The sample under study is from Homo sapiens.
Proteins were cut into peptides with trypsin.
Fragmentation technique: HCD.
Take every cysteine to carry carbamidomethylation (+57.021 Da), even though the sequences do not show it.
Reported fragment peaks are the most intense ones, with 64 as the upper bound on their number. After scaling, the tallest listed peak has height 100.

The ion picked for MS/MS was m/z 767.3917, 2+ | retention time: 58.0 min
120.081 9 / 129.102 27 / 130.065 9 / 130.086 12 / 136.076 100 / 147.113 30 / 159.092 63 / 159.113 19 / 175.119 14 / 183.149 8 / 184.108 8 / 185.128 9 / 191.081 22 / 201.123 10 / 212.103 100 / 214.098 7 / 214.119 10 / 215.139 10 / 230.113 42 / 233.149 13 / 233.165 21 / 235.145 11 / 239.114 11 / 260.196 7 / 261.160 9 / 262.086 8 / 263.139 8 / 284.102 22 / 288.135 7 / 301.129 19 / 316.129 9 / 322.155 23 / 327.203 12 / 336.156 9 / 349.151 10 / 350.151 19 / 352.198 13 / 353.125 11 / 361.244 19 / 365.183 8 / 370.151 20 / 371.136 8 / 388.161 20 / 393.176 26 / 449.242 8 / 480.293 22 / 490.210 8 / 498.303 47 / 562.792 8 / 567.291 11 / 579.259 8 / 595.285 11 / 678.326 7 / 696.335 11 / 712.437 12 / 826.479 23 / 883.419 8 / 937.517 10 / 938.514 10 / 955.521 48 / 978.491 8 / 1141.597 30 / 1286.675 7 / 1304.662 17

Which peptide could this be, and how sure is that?
[Carbamyl]-SVYWENTLHTLK
ID confidence: 99%

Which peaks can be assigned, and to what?
y1-H2O = 129.102 | y1-NH3 = 130.086 | immonium Y = 136.076 | y1 = 147.113 | immonium W = 159.092 | b2-H2O = 212.103 | TL internal = 215.139 | b2 = 230.113 | VY-CO internal = 235.145 | HT internal = 239.114 | y2 = 260.196 | VY internal = 263.139 | WE-CO internal = 288.135 | WE internal = 316.129 | YW-CO internal = 322.155 | YW internal = 350.151 | TLH internal = 352.198 | y3 = 361.244 | a3 = 365.183 | b3 = 393.176 | y4-H2O = 480.293 | y4 = 498.303 | y9-NH3^2+ = 562.792 | b4 = 579.259 | y6 = 712.437 | y7 = 826.479 | y8-H2O = 937.517 | y8-H2O iso1 = 938.514 | y8 = 955.521 | y9 = 1141.597 | y10 = 1304.662